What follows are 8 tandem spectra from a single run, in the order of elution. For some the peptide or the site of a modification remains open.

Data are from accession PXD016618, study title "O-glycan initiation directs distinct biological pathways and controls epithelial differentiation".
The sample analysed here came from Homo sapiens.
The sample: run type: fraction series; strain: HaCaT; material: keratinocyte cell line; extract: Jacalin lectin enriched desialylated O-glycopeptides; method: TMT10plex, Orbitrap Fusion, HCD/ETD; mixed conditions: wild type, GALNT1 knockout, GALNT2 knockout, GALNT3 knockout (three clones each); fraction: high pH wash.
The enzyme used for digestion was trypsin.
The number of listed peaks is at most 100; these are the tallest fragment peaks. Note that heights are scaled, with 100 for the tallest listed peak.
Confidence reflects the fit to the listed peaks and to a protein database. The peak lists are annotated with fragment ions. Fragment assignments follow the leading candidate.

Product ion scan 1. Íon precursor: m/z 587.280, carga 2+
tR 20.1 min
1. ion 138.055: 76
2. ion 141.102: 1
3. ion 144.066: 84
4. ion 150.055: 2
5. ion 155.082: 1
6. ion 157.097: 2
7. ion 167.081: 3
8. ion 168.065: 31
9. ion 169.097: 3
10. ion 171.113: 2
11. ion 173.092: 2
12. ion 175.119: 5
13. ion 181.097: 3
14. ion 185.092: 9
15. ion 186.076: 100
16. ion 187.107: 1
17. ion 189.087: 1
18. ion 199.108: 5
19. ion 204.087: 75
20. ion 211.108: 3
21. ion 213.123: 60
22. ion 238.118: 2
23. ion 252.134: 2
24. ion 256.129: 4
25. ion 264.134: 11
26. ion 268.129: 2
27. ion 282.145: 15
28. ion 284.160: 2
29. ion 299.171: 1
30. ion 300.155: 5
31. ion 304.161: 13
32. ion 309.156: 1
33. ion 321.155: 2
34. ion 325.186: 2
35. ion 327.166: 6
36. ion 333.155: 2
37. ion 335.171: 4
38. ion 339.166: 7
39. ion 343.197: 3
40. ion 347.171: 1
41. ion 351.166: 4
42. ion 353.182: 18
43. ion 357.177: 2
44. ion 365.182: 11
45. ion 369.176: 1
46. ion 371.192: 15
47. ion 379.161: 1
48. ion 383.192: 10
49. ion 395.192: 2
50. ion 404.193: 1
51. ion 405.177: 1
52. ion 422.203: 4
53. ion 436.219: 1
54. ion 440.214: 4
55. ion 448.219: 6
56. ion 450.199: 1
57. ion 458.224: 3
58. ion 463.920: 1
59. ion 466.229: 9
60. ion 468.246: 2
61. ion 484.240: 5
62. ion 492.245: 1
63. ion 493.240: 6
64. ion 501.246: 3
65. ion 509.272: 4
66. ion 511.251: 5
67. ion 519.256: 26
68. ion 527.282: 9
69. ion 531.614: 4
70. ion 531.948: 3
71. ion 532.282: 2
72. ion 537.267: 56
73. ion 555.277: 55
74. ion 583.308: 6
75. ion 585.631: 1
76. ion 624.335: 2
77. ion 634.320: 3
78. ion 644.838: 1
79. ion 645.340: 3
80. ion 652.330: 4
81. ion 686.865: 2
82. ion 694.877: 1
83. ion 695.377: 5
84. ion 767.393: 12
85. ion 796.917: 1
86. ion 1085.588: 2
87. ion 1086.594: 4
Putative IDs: no peptide assigned
Measured neutral mass: 1172.545 Da

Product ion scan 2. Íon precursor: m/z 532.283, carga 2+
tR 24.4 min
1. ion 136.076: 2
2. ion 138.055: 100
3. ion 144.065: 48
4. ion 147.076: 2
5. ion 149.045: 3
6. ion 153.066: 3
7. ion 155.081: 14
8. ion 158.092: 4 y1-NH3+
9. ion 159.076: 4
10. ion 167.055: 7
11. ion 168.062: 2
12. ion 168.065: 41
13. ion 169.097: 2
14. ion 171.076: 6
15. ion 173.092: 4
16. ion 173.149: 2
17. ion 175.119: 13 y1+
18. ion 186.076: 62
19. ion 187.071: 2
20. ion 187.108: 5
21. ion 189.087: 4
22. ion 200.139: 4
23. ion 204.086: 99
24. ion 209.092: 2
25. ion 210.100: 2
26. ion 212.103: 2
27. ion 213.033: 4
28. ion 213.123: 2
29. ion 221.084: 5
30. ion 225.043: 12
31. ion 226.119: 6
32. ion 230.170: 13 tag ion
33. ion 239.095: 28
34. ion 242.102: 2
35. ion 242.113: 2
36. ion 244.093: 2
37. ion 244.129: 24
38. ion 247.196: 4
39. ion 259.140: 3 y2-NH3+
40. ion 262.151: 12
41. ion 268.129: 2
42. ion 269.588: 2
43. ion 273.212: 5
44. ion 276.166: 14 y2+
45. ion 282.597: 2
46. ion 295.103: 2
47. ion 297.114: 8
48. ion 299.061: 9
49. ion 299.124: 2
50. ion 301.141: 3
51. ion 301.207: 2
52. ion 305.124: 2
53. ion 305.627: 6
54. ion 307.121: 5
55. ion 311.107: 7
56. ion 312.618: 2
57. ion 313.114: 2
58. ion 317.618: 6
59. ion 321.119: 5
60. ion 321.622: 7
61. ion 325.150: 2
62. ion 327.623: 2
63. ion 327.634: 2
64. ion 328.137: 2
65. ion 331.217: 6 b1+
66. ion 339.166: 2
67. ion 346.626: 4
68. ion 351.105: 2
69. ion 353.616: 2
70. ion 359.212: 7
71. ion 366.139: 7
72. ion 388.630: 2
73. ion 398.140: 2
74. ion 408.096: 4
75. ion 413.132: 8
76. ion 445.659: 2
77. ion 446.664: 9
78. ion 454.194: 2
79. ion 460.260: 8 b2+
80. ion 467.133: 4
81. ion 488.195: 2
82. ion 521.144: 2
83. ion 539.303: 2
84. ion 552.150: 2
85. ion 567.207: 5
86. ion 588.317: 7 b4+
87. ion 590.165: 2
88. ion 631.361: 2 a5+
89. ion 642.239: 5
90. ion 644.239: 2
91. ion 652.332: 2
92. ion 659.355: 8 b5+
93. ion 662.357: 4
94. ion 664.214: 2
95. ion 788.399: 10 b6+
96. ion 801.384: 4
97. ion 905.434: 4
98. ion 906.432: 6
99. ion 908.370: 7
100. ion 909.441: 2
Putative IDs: {"[TMT6plex]-TEAGAETR": "90%"}
Share of listed intensity explained: 11% | Backbone bonds with an ion: 6 of 7 | Protein: ATP-dependent RNA helicase DDX24 (DDX24, Q9GZR7) | Measured neutral mass: 1062.551 Da | Residues the ladder does not order: A3-G4

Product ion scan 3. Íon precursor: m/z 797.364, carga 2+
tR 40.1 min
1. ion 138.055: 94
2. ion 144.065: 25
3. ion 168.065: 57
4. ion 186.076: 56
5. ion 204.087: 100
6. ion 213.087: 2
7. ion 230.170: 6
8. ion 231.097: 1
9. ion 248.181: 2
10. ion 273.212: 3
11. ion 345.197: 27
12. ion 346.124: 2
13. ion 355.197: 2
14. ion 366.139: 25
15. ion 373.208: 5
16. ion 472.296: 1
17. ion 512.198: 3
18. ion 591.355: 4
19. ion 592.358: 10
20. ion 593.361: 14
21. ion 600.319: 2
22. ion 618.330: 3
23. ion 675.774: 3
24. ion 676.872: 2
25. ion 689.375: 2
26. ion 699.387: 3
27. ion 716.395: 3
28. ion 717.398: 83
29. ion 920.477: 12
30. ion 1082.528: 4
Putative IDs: no confident match
Measured neutral mass: 1592.713 Da

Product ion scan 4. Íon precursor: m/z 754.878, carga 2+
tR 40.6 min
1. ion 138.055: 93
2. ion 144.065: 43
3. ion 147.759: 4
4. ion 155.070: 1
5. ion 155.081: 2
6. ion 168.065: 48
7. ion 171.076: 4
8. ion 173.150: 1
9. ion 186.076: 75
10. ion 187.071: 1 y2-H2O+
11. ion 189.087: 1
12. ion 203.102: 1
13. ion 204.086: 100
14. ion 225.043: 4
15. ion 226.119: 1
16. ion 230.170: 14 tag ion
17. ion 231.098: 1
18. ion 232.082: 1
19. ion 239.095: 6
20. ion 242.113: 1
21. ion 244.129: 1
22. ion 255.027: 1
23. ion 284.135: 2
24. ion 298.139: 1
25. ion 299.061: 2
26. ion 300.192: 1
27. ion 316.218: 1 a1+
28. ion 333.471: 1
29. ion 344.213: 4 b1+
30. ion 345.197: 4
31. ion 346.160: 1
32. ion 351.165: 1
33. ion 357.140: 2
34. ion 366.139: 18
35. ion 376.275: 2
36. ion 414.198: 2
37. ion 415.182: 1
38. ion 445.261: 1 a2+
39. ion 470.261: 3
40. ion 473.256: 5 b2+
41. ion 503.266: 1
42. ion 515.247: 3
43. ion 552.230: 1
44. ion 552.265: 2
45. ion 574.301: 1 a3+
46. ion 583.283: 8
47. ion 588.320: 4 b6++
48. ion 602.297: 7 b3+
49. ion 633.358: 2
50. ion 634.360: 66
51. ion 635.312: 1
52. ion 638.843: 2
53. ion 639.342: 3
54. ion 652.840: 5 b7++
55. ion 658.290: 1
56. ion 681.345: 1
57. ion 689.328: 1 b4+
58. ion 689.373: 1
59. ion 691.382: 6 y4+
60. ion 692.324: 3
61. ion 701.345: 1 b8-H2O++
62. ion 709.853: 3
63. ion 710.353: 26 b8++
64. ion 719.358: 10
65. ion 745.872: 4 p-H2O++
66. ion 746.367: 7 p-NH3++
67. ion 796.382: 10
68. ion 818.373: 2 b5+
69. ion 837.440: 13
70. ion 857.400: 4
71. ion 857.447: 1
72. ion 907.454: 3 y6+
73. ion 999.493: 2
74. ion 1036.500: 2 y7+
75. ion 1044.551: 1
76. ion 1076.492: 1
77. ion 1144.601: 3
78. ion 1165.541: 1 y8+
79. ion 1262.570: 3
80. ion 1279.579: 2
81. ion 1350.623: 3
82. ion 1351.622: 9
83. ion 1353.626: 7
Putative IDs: {"[TMT6plex]-NEESEK[TMT6plex]EDA": "90%"}
Share of listed intensity explained: 14% | Backbone bonds with an ion: 8 of 8 | Protein: Large ribosomal subunit protein uL1m (MRPL1, Q9BYD6) | Measured neutral mass: 1507.741 Da | Residues the ladder does not order: none

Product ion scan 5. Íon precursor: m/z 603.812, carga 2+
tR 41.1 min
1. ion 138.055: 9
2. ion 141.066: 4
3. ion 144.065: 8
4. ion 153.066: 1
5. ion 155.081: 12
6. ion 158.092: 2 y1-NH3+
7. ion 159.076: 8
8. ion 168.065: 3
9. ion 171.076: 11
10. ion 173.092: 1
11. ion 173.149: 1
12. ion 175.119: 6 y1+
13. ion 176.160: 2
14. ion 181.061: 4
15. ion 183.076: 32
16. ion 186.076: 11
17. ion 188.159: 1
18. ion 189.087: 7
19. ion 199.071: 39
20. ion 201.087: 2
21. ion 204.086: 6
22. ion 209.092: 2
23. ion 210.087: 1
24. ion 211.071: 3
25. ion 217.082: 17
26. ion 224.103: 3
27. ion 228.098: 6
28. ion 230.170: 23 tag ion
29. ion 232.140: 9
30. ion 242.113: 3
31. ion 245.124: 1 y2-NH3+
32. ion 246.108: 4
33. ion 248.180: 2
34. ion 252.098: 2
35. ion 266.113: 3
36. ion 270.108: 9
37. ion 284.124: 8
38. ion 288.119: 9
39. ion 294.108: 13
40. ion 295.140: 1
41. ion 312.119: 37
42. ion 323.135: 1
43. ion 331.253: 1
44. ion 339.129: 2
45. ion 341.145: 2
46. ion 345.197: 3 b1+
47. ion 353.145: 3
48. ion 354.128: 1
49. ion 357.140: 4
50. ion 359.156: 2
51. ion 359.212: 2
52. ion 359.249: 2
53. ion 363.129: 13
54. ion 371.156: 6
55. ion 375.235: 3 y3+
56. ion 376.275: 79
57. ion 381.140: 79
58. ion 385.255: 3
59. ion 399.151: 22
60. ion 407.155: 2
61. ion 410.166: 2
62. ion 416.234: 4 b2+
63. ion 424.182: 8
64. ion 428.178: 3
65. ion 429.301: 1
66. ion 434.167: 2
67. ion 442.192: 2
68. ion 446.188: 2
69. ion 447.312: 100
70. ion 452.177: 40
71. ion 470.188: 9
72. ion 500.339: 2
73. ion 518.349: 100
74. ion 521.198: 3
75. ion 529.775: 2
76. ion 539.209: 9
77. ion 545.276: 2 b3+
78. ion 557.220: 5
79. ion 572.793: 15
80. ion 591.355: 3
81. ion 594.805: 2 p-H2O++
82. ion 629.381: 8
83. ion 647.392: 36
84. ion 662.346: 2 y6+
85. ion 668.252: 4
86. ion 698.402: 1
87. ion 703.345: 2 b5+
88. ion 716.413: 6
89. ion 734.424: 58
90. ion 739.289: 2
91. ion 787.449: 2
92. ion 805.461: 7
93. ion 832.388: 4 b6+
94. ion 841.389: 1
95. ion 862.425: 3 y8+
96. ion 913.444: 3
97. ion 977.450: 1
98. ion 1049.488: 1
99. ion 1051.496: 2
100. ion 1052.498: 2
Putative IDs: {"[TMT6plex]-DAEGTELSR": "90%"}
Share of listed intensity explained: 6% | Backbone bonds with an ion: 6 of 8 | Protein: Uncharacterized protein C6orf132 (C6orf132, Q5T0Z8) | Measured neutral mass: 1205.609 Da | Residues the ladder does not order: G4-T5, L7-S8

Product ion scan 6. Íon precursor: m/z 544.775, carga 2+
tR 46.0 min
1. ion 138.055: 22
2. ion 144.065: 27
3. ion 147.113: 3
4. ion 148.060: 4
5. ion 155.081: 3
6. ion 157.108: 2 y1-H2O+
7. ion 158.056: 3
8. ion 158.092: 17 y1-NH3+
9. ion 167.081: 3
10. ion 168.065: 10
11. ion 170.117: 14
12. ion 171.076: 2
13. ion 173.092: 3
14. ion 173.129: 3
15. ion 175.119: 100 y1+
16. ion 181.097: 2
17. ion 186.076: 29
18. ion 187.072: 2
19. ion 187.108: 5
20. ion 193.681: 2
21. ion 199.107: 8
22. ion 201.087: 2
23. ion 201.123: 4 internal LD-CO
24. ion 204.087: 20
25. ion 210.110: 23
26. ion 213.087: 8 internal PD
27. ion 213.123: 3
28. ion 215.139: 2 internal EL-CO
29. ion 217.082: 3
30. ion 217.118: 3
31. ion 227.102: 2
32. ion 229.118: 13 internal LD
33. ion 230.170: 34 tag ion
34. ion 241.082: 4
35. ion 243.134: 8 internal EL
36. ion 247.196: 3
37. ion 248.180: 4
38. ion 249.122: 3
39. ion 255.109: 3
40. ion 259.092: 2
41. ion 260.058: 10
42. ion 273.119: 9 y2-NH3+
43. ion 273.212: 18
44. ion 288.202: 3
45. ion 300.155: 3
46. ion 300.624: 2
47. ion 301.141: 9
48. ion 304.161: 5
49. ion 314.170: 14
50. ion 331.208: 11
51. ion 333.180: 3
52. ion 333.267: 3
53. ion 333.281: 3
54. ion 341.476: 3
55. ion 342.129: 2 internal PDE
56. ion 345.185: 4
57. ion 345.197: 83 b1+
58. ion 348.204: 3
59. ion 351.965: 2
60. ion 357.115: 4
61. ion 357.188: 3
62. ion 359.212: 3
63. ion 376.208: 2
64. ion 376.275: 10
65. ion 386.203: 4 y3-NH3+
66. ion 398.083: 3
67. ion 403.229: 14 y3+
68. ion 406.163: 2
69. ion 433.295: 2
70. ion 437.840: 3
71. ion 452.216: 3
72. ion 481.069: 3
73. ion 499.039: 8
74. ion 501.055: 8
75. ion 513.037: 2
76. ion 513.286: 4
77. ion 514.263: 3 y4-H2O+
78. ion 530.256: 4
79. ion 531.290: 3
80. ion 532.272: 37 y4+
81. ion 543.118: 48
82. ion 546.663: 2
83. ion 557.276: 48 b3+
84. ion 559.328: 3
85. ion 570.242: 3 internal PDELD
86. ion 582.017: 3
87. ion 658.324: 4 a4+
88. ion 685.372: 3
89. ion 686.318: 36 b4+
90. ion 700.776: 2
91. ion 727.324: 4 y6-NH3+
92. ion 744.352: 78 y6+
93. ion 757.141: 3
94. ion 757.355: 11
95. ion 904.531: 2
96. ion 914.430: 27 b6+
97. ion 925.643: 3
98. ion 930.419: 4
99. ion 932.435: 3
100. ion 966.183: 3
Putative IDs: {"[TMT6plex]-DPDELDR": "60%"}
Measured neutral mass: 1087.535 Da

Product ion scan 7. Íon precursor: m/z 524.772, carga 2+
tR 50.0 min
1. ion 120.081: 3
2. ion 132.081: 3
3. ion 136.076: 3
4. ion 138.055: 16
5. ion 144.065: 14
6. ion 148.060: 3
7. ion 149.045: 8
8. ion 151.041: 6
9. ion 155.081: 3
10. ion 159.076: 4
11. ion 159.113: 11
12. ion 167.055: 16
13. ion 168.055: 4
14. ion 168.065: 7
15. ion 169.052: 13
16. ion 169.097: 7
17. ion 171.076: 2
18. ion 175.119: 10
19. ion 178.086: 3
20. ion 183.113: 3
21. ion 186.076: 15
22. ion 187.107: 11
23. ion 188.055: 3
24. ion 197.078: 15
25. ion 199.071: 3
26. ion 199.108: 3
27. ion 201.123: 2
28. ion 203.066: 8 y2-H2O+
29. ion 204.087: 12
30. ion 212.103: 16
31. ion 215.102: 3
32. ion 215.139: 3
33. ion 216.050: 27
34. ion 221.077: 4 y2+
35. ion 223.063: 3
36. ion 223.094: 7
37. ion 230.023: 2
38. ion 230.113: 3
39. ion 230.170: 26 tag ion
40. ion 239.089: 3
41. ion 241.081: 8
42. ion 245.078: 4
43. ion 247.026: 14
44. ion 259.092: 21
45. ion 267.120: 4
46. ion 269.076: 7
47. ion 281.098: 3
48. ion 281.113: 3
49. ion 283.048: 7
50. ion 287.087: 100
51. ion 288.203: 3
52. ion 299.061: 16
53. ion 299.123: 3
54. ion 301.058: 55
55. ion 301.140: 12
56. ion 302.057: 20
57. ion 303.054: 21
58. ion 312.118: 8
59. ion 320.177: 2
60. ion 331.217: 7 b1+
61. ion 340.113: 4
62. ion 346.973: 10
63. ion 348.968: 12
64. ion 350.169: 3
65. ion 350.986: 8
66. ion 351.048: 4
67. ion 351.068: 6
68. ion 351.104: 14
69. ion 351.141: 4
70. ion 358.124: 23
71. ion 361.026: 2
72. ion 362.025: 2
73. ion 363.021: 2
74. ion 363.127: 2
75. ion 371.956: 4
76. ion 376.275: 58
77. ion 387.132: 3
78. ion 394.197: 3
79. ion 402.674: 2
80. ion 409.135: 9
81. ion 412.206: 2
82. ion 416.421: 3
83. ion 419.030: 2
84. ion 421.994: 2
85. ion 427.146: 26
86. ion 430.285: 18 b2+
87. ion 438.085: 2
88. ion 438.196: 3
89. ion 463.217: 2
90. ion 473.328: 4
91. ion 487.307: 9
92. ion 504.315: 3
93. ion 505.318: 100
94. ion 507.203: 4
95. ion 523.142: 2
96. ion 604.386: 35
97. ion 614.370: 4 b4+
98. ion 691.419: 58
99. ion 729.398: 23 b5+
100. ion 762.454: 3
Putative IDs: {"[TMT6plex]-TVPSDVDS": "90%"}
Share of listed intensity explained: 8% | Backbone bonds with an ion: 5 of 7 | Protein: Receptor expression-enhancing protein 4 (REEP4, Q9H6H4) | Measured neutral mass: 1047.529 Da | Residues the ladder does not order: P3-S4, D7-S8

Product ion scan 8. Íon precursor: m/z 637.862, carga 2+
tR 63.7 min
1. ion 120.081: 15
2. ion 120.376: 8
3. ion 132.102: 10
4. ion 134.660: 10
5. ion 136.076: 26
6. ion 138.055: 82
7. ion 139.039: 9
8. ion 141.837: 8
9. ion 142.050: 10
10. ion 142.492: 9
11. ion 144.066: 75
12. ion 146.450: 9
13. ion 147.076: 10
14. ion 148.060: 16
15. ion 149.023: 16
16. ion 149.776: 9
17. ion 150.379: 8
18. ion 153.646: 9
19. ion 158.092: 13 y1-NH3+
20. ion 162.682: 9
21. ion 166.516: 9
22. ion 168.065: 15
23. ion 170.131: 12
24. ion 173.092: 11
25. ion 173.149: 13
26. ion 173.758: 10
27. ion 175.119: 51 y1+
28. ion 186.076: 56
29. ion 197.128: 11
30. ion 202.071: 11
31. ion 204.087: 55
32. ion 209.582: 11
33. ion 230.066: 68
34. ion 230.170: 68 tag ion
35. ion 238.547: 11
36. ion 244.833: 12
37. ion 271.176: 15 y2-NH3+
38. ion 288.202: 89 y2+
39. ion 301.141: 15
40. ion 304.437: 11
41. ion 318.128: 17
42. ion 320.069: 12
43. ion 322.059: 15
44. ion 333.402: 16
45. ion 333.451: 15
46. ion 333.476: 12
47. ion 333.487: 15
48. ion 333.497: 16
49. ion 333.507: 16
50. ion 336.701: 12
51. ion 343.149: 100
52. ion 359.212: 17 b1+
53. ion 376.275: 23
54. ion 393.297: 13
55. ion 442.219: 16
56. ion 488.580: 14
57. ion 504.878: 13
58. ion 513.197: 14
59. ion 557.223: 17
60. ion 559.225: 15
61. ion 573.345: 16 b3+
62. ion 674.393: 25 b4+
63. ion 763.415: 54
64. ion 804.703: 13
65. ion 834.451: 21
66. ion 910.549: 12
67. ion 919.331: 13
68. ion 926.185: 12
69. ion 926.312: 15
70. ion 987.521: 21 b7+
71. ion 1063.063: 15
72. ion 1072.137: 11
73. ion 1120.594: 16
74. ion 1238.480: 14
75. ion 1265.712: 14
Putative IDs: {"[TMT6plex]-ETLTPSELR": "95%"}
Share of listed intensity explained: 20% | Backbone bonds with an ion: 5 of 8 | Protein: Protein S100-A14 (S100A14, Q9HCY8) | Measured neutral mass: 1273.709 Da | Residues the ladder does not order: T2-L3, P5-E7